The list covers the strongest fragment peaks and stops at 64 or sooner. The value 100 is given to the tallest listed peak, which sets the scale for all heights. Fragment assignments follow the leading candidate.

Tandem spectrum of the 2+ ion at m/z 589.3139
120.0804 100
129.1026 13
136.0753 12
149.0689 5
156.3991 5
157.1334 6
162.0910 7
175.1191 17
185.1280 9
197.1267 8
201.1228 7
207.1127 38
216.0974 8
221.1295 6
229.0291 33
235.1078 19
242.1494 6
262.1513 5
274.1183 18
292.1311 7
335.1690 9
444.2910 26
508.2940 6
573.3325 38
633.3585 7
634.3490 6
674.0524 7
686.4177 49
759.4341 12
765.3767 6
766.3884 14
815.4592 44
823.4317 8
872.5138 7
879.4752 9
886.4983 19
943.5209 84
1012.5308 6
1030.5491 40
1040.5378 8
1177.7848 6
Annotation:
y1 +R 175.1191
y4 +GLV 444.2910
y5 +E 573.3325
y6 +L 686.4177
y7 +E 815.4592
y8 +A 886.4983
y9 +G 943.5209
y10 +S 1030.5491
b2 +FS 235.1078
b3 +G 292.1311
y10-H2O 1012.5308
b3-H2O 274.1183
a2 207.1127
internal SGA 216.0974
imm F 120.0804
Proposed peptides:
  FSGAELEGLVR (0.99)
Modified residues: none; Bond coverage: 8 of 10; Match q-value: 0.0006; Protein: Vesicle-fusing ATPase (NSF, P46459); Organism: Homo sapiens

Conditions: Sample from Homo sapiens. Digest: trypsin. Fragment spectra were generated by HCD and measured on Orbitrap Eclipse.